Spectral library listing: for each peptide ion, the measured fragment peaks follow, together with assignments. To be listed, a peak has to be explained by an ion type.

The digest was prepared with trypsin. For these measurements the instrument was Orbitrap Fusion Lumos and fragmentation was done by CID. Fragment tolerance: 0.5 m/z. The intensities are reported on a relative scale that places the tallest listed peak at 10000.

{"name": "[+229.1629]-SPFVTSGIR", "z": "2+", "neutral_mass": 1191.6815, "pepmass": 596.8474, "mzs": [289.26,533.20,561.36,587.87,632.38,660.35,743.44,761.39,779.35,848.44,876.48,877.50,905.43,1018.48], "intensities": [1874,1190,1076,7041,1113,2737,770,1455,521,609,10000,970,2568,1915], "ann": ["a1+","y5+ or a3+","b3+","precursor-H2O++","y6+","b4+","b5-H2O+","b5+","y7+","b6+","y8+","y8+ iso1","b7+","b8+"]}
How sure: 0.99

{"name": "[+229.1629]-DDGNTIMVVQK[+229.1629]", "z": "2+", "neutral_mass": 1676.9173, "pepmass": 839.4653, "mzs": [345.29,376.38,460.29,487.28,504.27,603.36,631.29,702.53,714.26,715.31,732.51,827.58,830.63,833.49,946.68,976.56,1047.68,1075.47,1174.81,1218.91,1302.77,1333.92], "intensities": [2563,3469,6821,1654,5156,7739,1954,3364,1807,2725,2871,1388,10000,2467,2874,7163,3113,5537,7266,7964,2893,2352], "ann": ["b1+","y1+","b2+","y2-NH3+","y2+","y3+","b4+","y4+","b5-H2O+","b5-NH3+","b5+","b6-H2O+","precursor-H2O++","y5+","y6+","b7+","y7+","b8+","b9+","y9+","b10+","y10+"]}
How sure: 0.99

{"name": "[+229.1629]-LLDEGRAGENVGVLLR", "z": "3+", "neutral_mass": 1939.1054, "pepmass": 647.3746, "mzs": [521.37,557.31,571.29,586.02,621.22,685.86,721.28,770.50,827.15,883.42], "intensities": [3695,870,4223,1248,5507,10000,1122,2749,2442,1080], "ann": ["b8++","y5+","b3+","b9++","y12++","y13++","b12++","y7+ or b13++","b14++","b15++"]}
How sure: 0.99

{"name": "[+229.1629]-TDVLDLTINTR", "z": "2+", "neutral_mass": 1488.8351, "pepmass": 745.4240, "mzs": [331.27,446.30,545.28,604.33,630.36,658.34,717.36,718.39,736.57,773.35,832.32,858.39,886.41,945.52,987.44,1044.60,1082.60,1159.71,1214.81], "intensities": [935,5317,1434,684,2214,1125,10000,1390,3176,9224,1100,781,978,1405,872,5137,540,850,584], "ann": ["b1+","b2+","b3+","y5+","a4+","b4+","y6+","y6+ iso1","precursor-H2O++","b5+","y7+","a6+","b6+","y8+","b7+","y9+","b8-H2O+","y10+","b9+"]}
How sure: 0.99